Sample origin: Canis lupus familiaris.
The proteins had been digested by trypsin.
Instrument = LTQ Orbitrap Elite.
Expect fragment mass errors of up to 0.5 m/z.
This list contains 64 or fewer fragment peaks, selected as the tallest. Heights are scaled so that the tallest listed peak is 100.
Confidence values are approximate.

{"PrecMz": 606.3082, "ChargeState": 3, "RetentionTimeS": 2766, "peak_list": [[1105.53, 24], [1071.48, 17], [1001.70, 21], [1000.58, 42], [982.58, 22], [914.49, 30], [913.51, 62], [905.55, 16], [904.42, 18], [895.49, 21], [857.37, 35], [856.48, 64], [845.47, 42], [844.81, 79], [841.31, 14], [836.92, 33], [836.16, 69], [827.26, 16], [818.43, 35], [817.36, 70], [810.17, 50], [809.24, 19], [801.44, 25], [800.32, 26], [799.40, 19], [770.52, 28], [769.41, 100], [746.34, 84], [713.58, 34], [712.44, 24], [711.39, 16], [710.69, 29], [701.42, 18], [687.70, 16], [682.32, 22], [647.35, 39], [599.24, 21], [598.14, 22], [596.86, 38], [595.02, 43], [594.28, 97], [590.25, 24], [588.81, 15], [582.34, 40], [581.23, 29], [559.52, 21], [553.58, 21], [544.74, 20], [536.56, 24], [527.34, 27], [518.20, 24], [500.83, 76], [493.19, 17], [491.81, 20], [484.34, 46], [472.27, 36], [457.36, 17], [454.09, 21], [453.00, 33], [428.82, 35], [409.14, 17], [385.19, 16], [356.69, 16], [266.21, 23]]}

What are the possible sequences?
KASSEGSVASGSGLDSLHK
ID confidence: 0.99

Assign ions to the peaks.
ion	m/z
y4+	484.34
y6+	712.44
y6++	356.69
y7+	769.41
y8+	856.48
y8++	428.82
y9+	913.51
y9++	457.36
y10+	1000.58
y10++	500.83
y11+	1071.48
y11++	536.56
y18++	844.81
b7+	647.35
b8+	746.34
b9+	817.36
b9++	409.14
b10+	904.42
b10++	453.00
b13+	1105.53
b13++	553.58
b18++	836.16
y2-H2O+	266.21
y9-H2O+	895.49
y10-H2O++	491.81
y11-H2O++	527.34
b9-H2O+	799.40
y7+ isotope	770.52
b9+ isotope	818.43
y8+ isotope	857.37
y9+ isotope	914.49
y10+ isotope	1001.70